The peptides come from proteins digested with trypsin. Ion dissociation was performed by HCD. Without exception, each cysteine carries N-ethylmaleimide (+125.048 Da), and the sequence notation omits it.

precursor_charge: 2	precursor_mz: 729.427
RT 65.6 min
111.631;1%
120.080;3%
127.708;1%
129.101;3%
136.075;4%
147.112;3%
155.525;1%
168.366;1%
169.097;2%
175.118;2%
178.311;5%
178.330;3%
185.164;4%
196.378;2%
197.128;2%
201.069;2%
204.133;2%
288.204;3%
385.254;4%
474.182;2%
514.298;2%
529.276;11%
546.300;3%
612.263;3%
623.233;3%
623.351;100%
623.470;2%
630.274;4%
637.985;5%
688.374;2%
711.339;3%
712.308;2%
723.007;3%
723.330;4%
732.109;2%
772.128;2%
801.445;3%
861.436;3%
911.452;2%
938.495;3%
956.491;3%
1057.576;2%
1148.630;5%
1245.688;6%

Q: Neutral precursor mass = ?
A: Applying (m/z − 1.00728) × 2 yields 1456.839 Da.

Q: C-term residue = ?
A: The residue is arginine (R).

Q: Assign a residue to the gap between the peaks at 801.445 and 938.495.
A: Measured gap 137.050 versus residue mass 137.059: a match to histidine (H).

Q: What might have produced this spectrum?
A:
1) VLPPLHLSTDLPR [98%]

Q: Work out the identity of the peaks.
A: 175.12 -> y1 +R | 385.25 -> y3 +LP | 801.45 -> y7 | 938.50 -> y8 +H | 1148.63 -> y10 +PL | 1245.69 -> y11 +P | 623.35 -> y11++ | 185.16 -> a2

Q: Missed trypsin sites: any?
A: It has none.

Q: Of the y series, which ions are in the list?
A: y1, y3, y7, y8, y10 and y11.

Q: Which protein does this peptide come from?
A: Uncharacterized protein (Rt10032_c12g4939, A0A511KKL6, Rhodotorula toruloides), residues 266 to 278; number of other genes with the same peptide: 3.